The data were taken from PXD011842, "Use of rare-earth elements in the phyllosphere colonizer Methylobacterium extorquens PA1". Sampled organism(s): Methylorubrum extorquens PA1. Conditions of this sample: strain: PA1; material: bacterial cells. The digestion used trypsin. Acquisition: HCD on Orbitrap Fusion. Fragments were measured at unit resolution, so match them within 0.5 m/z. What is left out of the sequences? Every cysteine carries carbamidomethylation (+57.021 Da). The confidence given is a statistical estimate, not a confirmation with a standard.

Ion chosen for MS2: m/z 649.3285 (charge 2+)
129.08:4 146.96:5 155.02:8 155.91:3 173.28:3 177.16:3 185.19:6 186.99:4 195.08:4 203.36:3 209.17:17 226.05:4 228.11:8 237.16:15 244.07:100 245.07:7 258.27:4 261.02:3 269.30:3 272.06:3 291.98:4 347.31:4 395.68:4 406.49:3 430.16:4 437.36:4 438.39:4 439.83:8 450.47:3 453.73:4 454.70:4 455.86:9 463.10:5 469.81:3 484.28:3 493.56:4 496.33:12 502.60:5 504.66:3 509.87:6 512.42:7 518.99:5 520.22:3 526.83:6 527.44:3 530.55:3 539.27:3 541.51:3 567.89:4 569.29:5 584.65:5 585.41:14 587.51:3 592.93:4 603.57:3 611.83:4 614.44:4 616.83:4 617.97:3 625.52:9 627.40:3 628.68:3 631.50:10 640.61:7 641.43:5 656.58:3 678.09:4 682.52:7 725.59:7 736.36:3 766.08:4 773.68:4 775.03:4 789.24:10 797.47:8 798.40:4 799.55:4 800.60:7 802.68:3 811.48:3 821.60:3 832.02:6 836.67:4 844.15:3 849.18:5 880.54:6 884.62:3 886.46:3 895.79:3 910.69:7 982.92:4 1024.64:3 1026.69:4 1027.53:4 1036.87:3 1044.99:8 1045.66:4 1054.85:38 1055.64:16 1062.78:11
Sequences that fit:
* LNRAGIGDEQPGA [99%]
Mods: none
Calculated mass: 1296.6422 Da
Matched intensity: 28%
Cleavages seen: 5 of 12
Measured neutral mass: 1296.642 Da
Order not shown by the fragments: L1-G5, E9-Q10, P11-A13
Annotation:
y3 244.07
b4-H2O 437.36
b5 512.42
b6 625.52
b7 682.52
b8 797.47
b8+i 798.40
b10 1054.85